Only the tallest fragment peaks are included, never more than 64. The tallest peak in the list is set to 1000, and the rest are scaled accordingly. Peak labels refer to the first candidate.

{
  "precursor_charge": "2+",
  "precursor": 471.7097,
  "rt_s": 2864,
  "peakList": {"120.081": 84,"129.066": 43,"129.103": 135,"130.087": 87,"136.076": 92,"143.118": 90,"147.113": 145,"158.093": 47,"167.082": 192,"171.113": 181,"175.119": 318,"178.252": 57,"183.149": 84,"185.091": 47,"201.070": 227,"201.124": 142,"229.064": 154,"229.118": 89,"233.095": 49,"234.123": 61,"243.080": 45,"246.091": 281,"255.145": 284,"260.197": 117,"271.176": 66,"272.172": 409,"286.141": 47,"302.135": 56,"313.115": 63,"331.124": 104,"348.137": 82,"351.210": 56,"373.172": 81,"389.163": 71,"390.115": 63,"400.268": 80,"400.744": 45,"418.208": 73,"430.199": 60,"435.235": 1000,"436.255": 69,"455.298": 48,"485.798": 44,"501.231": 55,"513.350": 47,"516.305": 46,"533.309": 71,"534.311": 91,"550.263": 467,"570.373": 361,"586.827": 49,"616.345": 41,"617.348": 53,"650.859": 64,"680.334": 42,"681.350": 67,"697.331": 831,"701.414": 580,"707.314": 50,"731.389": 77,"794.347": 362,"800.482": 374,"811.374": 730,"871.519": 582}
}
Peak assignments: y1 +R 175.119, y2 +P 272.172, y3 +Y 435.235, y4 +D 550.263, y5 +F 697.331, y6 +N 811.374, b2 +MN 246.091, y1-NH3 158.093, y2-NH3 255.145, y3-NH3 418.208, y6-NH3 794.347, b2-NH3 229.064, F immonium 120.081, Y immonium 136.076
Hits:
  MNFDYPR (confidence 99%)
PTMs: none; Elemental formula: C42H59N11O12S; Calculated mass: 941.4065 Da; Explained intensity: 48%; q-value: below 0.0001; Organism: Moorella thermoacetica

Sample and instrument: The sample material stems from Moorella thermoacetica ATCC 39073. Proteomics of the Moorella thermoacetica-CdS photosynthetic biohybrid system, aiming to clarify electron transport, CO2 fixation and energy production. Conditions of this sample: strain: ATCC 39073. The protein sample was treated with trypsin for digestion. MS2 spectra: HCD, acquired on Orbitrap Fusion Lumos.